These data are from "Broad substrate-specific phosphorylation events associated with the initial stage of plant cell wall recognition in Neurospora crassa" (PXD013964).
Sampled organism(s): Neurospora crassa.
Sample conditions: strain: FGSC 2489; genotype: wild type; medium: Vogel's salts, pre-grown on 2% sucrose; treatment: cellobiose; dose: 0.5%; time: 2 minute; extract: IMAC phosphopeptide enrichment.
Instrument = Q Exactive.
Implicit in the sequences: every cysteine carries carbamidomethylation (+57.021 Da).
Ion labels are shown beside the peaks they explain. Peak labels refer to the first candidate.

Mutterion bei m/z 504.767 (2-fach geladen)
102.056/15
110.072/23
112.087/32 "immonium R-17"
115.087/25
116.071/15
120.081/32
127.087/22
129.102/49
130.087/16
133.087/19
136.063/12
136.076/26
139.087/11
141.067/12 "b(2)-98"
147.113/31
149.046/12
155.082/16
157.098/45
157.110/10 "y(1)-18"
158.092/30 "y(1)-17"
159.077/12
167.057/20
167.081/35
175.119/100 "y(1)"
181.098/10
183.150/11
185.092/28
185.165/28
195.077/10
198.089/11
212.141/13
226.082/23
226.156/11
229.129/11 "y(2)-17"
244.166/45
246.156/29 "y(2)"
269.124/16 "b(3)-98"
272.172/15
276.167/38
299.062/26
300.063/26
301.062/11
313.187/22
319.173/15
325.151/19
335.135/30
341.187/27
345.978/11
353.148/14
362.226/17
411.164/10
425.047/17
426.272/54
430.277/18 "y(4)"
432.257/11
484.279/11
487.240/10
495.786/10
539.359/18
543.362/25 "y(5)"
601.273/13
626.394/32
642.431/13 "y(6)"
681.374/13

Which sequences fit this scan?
{"AS(ph)QVLALAR": "99%"}